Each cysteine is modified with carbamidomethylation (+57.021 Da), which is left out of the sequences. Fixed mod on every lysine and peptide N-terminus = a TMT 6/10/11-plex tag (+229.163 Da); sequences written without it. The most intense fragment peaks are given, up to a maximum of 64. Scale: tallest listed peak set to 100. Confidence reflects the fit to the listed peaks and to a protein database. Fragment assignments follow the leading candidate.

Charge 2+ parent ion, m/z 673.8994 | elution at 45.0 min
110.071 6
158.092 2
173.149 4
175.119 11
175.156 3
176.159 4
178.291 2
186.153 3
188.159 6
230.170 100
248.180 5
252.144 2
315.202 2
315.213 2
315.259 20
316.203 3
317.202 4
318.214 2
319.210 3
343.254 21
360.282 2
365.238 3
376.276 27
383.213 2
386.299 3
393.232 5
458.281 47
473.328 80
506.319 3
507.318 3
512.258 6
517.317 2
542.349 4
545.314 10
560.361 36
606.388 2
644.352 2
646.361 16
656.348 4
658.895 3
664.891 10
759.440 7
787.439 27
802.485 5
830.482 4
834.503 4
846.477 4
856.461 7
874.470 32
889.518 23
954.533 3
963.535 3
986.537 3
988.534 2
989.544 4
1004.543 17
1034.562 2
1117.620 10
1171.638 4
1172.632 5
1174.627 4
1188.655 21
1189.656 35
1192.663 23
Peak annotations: intact tag 230.17, a(1) 315.26, b(1) 343.25, y(1) 376.28, y(5)-NH3 2+ 393.23, b(2) 458.28, y(2) 473.33, a(3) 517.32, y(3)-H2O 542.35, b(3) 545.31, y(3) 560.36, b(4)-H2O 656.35, precursor-H2O 2+ 664.89, a(5) 759.44, b(5) 787.44, y(5) 802.49, a(6) 846.48, b(6)-H2O 856.46, b(6) 874.47, y(6) 889.52, y(7)-H2O 986.54, y(7) 1004.54
What it could be:
  IDSEISPK, probability 99%
PTMs: only the fixed ones
Calculated monoisotopic mass: 1345.7859 Da
Explained intensity: 68%
Bonds covered: 6 of 7
Protein match: ESF1 homolog (Esf1, Q3V1V3)
Location: 151-158
Protein's organism: Mus musculus
Neutral mass: 1345.784 Da
Residues the ladder does not order: E4-I5

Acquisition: The study covers Homo sapiens and Mus musculus. Protein digestion was performed with trypsin. The experiment used HCD for fragmentation.